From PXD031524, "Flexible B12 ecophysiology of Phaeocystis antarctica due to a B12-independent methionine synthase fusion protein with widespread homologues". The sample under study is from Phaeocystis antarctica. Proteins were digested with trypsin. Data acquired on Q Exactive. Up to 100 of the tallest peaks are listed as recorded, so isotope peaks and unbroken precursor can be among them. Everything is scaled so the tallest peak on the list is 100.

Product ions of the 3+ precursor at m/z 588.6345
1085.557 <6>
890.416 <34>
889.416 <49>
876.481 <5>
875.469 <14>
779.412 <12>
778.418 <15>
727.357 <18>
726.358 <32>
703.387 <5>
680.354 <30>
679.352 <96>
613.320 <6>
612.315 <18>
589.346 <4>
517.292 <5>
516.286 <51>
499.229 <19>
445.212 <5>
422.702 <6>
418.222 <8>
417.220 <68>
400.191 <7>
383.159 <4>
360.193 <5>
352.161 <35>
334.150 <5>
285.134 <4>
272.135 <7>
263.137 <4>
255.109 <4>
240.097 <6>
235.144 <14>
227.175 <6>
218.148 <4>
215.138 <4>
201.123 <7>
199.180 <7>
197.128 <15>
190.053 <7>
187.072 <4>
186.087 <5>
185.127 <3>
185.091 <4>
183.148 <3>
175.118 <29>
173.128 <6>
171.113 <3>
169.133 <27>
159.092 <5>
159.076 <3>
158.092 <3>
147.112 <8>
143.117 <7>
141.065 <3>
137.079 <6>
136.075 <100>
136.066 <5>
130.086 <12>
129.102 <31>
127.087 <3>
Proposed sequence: DVHFLNYPVYVGANR [confident]
PTMs: none
Elemental formula: C82H118N22O22
Calculated mass: 1762.8791 Da
Precursor error: +1.5 ppm
Intensity explained: 80%
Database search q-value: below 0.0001
From protein: Cytochrome f (petA, G9FI52)
Protein positions: 169-183
Observed mass: 1762.882 Da
Fragment matches: 175.118 y(1) | 360.193 y(3) | 417.220 y(4) | 516.286 y(5) | 679.352 y(6) | 778.418 y(7) | 875.469 y(8) | 352.161 b(3) | 499.229 b(4) | 612.315 b(5) | 726.358 b(6) | 889.416 b(7) | 445.212 b(7)^2 | 158.092 y(1)-NH3 | 272.135 y(2)-NH3 | 400.191 y(4)-NH3 | 334.150 b(3)-H2O | 169.133 int(PV-CO) | 186.087 int(AN) | 197.128 int(PV) | 235.144 int(VY-CO) | 263.137 int(VY) | 285.134 int(HF) | 136.075 Y immonium | 137.079 Y immonium+i | 418.222 y(4)+i | 517.292 y(5)+i | 613.320 b(5)+i | 680.354 y(6)+i | 727.357 b(6)+i | 890.416 b(7)+i